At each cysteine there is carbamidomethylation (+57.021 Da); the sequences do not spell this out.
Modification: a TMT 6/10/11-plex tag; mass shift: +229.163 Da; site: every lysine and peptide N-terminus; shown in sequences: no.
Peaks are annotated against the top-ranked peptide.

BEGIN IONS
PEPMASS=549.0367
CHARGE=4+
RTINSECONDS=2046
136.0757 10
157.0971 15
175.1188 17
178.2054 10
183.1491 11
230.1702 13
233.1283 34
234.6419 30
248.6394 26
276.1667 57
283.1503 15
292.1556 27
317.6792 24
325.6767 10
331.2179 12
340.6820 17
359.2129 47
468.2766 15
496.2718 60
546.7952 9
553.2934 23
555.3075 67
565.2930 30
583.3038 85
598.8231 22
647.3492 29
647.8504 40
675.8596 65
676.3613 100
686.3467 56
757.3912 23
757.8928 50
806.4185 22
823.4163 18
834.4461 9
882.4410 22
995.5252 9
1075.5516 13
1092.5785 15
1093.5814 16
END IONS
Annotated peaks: 175.1188 -> y1, 276.1667 -> y2, 686.3467 -> y6, 555.3075 -> y10^2, 598.8231 -> y11^2, 647.3492 -> y12^2, 675.8596 -> y13^2, 757.3912 -> y14^2, 359.2129 -> b1, 496.2718 -> b2, 248.6394 -> b2^2, 583.3038 -> b3, 292.1556 -> b3^2, 340.6820 -> b4^2, 995.5252 -> y9-NH3, 1092.5785 -> y10-NH3, 546.7952 -> y10-NH3^2, 565.2930 -> b3-H2O, 283.1503 -> b3-H2O^2, 331.2179 -> a1, 468.2766 -> a2, 136.0757 -> Imm-Y, 230.1702 -> intact tag, 647.8504 -> y12^2 iso1, 676.3613 -> y13^2 iso1, 1093.5814 -> y10-NH3 iso1
Rank 1: EHSPYGPSPLGRPPSETR (confidence 99%)
Modifications: only the fixed ones | Formula: C93[13C]4H150N27[15N]O30 | Mass error: -0.0 ppm | Matched intensity: 75% | Bonds covered: 11 of 17 | From protein: Melanoma inhibitory activity protein 2 (Mia2, Q91ZV0) | Organism: Mus musculus | Observed mass: 2192.118 Da | Stretches of unproven order: P9-R12, P13-E16

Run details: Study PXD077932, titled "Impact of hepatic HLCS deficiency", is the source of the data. The sample was prepared from Mus musculus. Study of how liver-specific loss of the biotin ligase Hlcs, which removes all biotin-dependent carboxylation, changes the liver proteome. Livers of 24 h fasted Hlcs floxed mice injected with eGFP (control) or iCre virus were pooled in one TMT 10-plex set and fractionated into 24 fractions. Enzymatic digestion was performed using trypsin. Data were collected with HCD fragmentation on Orbitrap Fusion Lumos.